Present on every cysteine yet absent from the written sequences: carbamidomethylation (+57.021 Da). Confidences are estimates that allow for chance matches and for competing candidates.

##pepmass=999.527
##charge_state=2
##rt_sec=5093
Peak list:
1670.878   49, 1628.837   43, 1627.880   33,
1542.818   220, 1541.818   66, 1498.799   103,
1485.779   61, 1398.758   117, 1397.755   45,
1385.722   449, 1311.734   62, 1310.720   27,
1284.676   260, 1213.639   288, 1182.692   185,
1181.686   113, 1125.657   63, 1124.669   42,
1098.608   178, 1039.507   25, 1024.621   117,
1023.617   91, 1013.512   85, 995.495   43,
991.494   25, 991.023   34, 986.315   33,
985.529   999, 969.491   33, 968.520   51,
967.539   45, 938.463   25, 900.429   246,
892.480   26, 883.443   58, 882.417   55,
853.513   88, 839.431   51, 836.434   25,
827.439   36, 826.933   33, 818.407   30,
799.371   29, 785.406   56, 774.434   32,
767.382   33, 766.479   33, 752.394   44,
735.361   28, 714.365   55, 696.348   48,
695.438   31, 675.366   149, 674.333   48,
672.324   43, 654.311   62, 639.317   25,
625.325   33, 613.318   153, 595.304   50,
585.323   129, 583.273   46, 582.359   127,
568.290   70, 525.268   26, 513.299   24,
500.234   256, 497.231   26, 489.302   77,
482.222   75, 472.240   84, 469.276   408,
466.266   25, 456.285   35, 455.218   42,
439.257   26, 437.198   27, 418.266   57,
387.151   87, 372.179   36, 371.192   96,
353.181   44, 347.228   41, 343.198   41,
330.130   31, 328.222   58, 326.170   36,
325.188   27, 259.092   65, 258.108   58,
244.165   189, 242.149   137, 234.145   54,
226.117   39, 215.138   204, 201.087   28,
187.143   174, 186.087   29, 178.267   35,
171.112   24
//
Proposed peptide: LGAEEITADIPNVGEAALSK
Confidence in the match: near certain
PTMs: none; Intensity explained: 54%; Bonds covered: 15 of 19; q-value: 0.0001; Stretches of unproven order: L1-G2, P11-N12, G14-E15, S19-K20
Ion assignments:
171.112	b2
201.087	AE internal
234.145	y2
242.149	b3
258.108	GAE internal
259.092	EE internal
325.188	IPN internal
326.170	DIP internal
330.130	AEE internal
343.198	a4
347.228	y3
353.181	b4-H2O
371.192	b4
387.151	GAEE internal
418.266	y4
472.240	a5
482.222	b5-H2O
489.302	y5
497.231	PNVGE internal
500.234	b5
585.323	a6
595.304	b6-H2O
613.318	b6
675.366	y7
696.348	b7-H2O
714.365	b7
774.434	y8
785.406	b8
882.417	b9-H2O
900.429	b9
985.529	y10
995.495	b10-H2O
1013.512	b10
1098.608	y11
1213.639	y12
1284.676	y13
1385.722	y14
1498.799	y15
Probably co-isolated: TILQGSSEGTGLSALLPQPK [z=2] - b2 215.138, y2 244.165, b3 328.222, y4 469.276, b5 513.299, y5 582.359, y7 766.479, y8 853.513, y10 1023.617, y11 1124.669, y12 1181.686, y13 1310.720, y14 1397.755, y16 1541.818

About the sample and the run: Proteins were proteolysed with trypsin. How were the spectra acquired? On LTQ Orbitrap, using HCD.